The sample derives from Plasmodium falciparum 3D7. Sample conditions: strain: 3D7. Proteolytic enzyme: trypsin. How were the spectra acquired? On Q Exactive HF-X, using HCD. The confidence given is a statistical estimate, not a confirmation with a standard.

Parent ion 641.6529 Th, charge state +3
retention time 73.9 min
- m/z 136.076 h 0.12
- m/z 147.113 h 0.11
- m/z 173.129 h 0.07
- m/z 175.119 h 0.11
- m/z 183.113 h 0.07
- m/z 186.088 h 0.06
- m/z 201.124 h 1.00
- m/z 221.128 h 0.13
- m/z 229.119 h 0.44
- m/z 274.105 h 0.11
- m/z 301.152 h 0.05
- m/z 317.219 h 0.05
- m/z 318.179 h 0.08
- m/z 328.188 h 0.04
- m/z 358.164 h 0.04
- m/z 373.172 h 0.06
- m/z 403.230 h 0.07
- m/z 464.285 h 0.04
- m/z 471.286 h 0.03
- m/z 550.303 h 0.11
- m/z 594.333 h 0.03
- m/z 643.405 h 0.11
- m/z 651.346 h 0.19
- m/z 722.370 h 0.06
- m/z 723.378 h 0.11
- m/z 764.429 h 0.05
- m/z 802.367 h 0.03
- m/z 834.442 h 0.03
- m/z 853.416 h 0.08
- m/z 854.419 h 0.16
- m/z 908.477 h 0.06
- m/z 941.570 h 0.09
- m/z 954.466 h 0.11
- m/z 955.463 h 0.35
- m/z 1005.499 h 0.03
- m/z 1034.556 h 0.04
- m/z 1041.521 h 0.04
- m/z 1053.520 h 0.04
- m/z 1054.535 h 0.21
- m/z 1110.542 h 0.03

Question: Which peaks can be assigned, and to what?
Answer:
651.35	y5
175.12	y1
550.30	y4
274.11	b3
403.23	y3
908.48	y8
373.17	b4
764.43	y6
834.44	y7-NH3
1110.54	y10
1005.50	y9-H2O

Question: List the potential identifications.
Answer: TGDVVQVNSDGSLTFLDR - 99%
Another precursor seems to contribute: DIVTMEEFAVK, 2+, precursor 641.32. Ions: y1 147.11, b2 229.12, y3 317.22, b3 328.19, y4 464.29, y6 722.37, y7 853.42, y8 954.47